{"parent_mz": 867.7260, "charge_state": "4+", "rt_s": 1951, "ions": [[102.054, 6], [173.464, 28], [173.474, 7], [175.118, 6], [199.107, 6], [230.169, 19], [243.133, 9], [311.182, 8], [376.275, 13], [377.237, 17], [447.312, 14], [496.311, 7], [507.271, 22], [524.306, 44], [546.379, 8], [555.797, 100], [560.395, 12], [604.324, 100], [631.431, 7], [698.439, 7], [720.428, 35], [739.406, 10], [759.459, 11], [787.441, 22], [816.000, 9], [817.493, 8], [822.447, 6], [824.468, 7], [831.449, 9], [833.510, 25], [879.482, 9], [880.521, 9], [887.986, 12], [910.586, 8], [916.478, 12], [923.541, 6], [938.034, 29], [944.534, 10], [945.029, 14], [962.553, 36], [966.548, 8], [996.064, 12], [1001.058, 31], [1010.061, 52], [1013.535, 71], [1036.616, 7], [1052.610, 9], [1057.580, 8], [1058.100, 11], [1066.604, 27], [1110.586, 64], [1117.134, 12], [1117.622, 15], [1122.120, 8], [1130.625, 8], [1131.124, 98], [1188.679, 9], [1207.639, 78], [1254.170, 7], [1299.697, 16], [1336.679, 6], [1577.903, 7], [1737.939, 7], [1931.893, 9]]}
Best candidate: (+229.16)-FFPVLEPTK(+229.16)LEDGSIEPPPESNQGILR
Assignment confidence: very strong, 99%
Chemical formula: C153[13C]8H253N35[15N]2O47; Error: -0.1 ppm; Bonds covered: 18 of 26; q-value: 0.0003; From protein: Putative lipid-binding protein (CTHT_0056130, G0SC68); Protein's organism: Chaetomium thermophilum; Residues whose order the peaks leave open: P3-V4, P7-K9, S21-L26
Labelled peaks: 175.118 -> y1 +R | 787.441 -> y7 | 916.478 -> y8 +E | 1013.535 -> y9 +P | 507.271 -> y9(2+) | 1110.586 -> y10 +P | 555.797 -> y10(2+) | 1207.639 -> y11 +P | 604.324 -> y11(2+) | 1336.679 -> y12 +E | 377.237 -> b1 +(+229.16)-F | 524.306 -> b2 +F | 720.428 -> b4 +PV | 833.510 -> b5 +L | 962.553 -> b6 +E | 759.459 -> b9(2+) +PTK(+229.16) | 816.000 -> b10(2+) +L | 880.521 -> b11(2+) +E | 938.034 -> b12(2+) +D | 966.548 -> b13(2+) +G | 1010.061 -> b14(2+) +S | 1066.604 -> b15(2+) +I | 1131.124 -> b16(2+) +E | 944.534 -> b6-18 | 1001.058 -> b14-18(2+) | 1122.120 -> b16-18(2+) | 496.311 -> a2 | 199.107 -> PT internal | 243.133 -> LE internal | 102.054 -> Imm-E | 230.169 -> cleaved tag
Further peaks fit a co-eluting peptide: (+229.16)-GAVGALLVYDIGK(+229.16) (2+), giving 376.275 -> y1 | 546.379 -> y3 | 698.439 -> b6 | 824.468 -> y5 | 910.586 -> b8 | 923.541 -> y6 | 1036.616 -> y7 | 1188.679 -> b10

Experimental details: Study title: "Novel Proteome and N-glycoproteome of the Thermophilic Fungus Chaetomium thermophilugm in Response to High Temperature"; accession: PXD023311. The biological material was derived from Thermochaetoides thermophila. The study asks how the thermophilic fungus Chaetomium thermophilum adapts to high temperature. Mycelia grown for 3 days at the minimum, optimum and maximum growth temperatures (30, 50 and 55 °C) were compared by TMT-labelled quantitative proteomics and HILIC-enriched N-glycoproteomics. Sample details: strain: CGMCC 3.17990; material: mycelium; medium: CCM medium; time: 3 days growth; temperature: 30, 50 and 55 °C mixed in one TMT set; fraction: 1. The enzyme used for digestion was trypsin. Spectra were recorded on Q Exactive Plus using HCD fragmentation.